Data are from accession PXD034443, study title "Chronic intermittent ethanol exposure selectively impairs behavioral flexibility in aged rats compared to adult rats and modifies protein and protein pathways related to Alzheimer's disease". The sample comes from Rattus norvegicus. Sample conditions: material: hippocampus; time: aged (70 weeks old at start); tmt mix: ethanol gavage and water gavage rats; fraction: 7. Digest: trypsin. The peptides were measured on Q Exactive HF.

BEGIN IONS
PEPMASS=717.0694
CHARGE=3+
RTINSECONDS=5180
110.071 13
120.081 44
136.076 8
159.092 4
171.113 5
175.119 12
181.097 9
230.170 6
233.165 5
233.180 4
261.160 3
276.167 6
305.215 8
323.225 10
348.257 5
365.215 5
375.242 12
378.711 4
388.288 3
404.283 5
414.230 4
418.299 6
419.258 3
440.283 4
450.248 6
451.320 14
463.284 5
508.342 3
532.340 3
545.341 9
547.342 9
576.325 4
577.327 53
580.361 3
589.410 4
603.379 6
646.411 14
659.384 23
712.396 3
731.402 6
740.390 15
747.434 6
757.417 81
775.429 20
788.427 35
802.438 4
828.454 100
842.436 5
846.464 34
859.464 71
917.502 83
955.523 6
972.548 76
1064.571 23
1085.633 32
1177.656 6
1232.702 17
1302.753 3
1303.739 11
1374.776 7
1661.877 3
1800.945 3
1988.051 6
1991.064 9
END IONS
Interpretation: [TMTpro]-ASNPTAAFILAENGIVTR
How sure: very high, 99%
Other candidates: n/a
Chemical formula: C89[13C]7H158N24[15N]2O29
Share of listed intensity explained: 79%
Backbone bonds with an ion: 14 of 17
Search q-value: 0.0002
Organism: Rattus norvegicus
Observed mass: 2148.186 Da
Residues the ladder does not order: A1-S2, P4-T5, I15-V16
Explained peaks: 120.08 is immonium F; 171.11 is internal-GI; 175.12 is y1; 233.17 is internal-FI-CO; 261.16 is internal-FI; 276.17 is y2; 305.22 is whole tag; 348.26 is a1; 463.28 is b2; 545.34 is y5; 577.33 is b3; 659.38 is y6; 747.43 is a5; 757.42 is b5-H2O; 775.43 is b5; 788.43 is y7; 828.45 is b6-H2O; 842.44 is y8-NH3; 846.46 is b6; 859.46 is y8; 917.50 is b7; 955.52 is y9-NH3; 972.55 is y9; 1064.57 is b8; 1085.63 is y10; 1177.66 is b9; 1232.70 is y11; 1303.74 is y12; 1374.78 is y13; 1661.88 is b14